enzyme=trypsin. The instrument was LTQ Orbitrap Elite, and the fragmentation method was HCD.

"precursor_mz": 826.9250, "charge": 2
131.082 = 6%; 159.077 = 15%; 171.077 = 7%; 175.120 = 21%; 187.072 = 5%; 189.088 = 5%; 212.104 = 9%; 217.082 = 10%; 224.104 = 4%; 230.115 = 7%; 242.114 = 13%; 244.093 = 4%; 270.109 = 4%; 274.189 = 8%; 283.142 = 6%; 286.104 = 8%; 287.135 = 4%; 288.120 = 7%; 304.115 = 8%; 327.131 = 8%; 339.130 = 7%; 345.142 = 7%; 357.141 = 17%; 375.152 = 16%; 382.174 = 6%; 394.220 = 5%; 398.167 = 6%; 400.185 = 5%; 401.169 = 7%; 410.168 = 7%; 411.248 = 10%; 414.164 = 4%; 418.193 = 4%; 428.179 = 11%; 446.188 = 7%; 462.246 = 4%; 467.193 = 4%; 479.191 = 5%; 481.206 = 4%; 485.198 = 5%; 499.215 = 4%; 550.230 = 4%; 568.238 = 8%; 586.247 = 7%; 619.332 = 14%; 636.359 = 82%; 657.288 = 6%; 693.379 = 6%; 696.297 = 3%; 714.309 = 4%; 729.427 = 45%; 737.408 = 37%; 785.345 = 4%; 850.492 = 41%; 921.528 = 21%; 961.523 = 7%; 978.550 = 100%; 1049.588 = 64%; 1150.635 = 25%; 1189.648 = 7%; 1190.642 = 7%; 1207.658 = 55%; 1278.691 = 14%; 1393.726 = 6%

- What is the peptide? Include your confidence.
  1. ASTDAGTAGALTPQHVR [almost certain, 99%]

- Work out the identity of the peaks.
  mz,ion
131.08,a2+
159.08,b2+
171.08,internal ST-H2O
175.12,y1+
187.07,internal DA
189.09,internal ST
212.10,internal AGT-H2O
217.08,internal TD
230.12,internal AGT
242.11,b3-H2O+
244.09,internal DAG
270.11,internal TDA-H2O
274.19,y2+
286.10,internal STD-H2O
287.14,internal GTAG
288.12,internal TDA
304.12,internal STD
345.14,internal TDAG
357.14,b4-H2O+
375.15,b4+
394.22,y3-NH3+
411.25,y3+
418.19,a5+
428.18,b5-H2O+
446.19,b5+
462.25,internal PQHV
485.20,b6-H2O+
586.25,b7-H2O+
619.33,y5-NH3+
636.36,y5+
657.29,b8-H2O+
714.31,b9-H2O+
737.41,y6+
785.35,b10-H2O+
850.49,y7+
921.53,y8+
961.52,y9-NH3+
978.55,y9+
1049.59,y10+
1150.64,y11+
1189.65,y12-H2O+
1190.64,y12-H2O+ iso1
1207.66,y12+
1278.69,y13+
1393.73,y14+

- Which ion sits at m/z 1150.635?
  m/z 1150.635 is identified as y11+, representing the last 11 residues (TAGALTPQHVR), charge 1+.

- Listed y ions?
  y1, y2, y3, y5, y6, y7, y8, y9, y10, y11, y12, y13 and y14.